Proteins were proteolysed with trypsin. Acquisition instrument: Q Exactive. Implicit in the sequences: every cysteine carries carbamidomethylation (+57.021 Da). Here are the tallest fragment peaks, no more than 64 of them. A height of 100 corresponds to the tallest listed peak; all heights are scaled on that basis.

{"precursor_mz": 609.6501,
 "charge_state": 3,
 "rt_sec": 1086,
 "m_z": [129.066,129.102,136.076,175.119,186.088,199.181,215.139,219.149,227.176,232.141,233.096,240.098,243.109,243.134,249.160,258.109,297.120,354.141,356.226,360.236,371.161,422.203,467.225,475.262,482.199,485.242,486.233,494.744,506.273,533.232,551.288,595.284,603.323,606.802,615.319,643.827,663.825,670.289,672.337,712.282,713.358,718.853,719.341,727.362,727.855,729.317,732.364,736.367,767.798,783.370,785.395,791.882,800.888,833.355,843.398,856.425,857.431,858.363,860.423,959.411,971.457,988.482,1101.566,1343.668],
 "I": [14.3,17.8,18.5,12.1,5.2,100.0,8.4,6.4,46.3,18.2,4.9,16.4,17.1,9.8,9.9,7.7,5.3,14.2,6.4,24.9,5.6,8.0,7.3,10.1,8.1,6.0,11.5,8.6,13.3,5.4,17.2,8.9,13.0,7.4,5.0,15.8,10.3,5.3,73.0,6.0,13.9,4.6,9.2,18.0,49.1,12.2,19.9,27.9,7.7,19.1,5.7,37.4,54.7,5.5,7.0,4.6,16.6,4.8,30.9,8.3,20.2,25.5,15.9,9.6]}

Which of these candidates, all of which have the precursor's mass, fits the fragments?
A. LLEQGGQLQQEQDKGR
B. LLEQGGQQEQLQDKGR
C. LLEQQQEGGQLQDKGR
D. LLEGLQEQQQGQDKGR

A = LLEQGGQLQQEQDKGR. Matched b and y ion counts: 19 for A, 16 for B, 12 for C and 10 for D.

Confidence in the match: very strong
Fragment ions:
175.119	y1
232.141	y2
360.236	y3
475.262	y4
603.323	y5
732.364	y6
860.423	y7
988.482	y8
494.744	y8^2
1101.566	y9
551.288	y9^2
615.319	y10^2
643.827	y11^2
1343.668	y12
672.337	y12^2
736.367	y13^2
800.888	y14^2
857.431	y15^2
227.176	b2
843.398	y7-17
422.203	y7-17^2
971.457	y8-17
486.233	y8-17^2
606.802	y10-17^2
663.825	y12-17^2
727.362	y13-18^2
727.855	y13-17^2
791.882	y14-18^2
199.181	a2
186.088	int. QG
215.139	int. LE-28
240.098	int. EQ-18
243.109	int. QGG
243.134	int. LE
258.109	int. EQ